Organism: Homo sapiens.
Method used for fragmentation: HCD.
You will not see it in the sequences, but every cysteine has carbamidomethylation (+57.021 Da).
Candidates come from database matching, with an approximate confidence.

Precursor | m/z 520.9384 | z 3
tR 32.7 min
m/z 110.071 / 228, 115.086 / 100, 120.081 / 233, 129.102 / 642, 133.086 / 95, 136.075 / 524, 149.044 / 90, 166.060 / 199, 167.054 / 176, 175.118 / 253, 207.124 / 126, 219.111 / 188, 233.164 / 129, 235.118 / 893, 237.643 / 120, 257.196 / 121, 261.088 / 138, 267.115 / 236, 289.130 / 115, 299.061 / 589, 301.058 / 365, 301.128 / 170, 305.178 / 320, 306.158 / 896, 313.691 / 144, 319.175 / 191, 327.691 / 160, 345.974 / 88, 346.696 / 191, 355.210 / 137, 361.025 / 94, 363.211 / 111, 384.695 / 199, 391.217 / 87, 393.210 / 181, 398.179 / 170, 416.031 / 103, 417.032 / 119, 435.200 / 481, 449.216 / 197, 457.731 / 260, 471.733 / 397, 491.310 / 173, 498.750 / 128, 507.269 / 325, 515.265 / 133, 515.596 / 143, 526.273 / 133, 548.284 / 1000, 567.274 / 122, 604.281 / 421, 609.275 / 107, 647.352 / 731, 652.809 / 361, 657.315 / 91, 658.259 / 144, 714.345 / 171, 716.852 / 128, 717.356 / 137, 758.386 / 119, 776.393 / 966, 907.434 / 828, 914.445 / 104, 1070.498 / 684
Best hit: KKPHYMEVLEMR
P(correct): 99%
Modifications: none | Mass error: -1.2 ppm | Explained intensity: 74% | Bonds covered: 11 of 11 | Protein match: DNA-directed RNA polymerase II subunit GRINL1A (POLR2M, P0CAP2) | Species: Homo sapiens | Neutral mass: 1559.793 Da | Order taken from the database: none
Labelled peaks: y1 +R at 175.118, y2 +M at 306.158, y3 +E at 435.200, y4 +L at 548.284, y5 +V at 647.352, y6 +E at 776.393, y7 +M at 907.434, y8 +Y at 1070.498, y9++ +H at 604.281, y10++ +P at 652.809, y11++ +K at 716.852, b2 +KK at 257.196, b2++ at 129.102, b4 +PH at 491.310, b5++ +Y at 327.691, b6++ +M at 393.210, b7 +E at 914.445, b7++ at 457.731, b8++ +V at 507.269, y2-NH3 at 289.130, y6-H2O at 758.386, b4-NH3++ at 237.643, b5-NH3++ at 319.175, b6-NH3++ at 384.695, b7-NH3++ at 449.216, b8-NH3++ at 498.750, precursor-NH3+++ at 515.265, int(PH-CO) at 207.124, int(PH) at 235.118, int(ME) at 261.088, int(HY) at 301.128, int(KPH) at 363.211, int(PHY) at 398.179, int(KPHY) at 526.273, int(PHYME) at 658.259, immonium H at 110.071, immonium Y at 136.075, precursor-NH3+++ M+1 at 515.596, y11++ M+1 at 717.356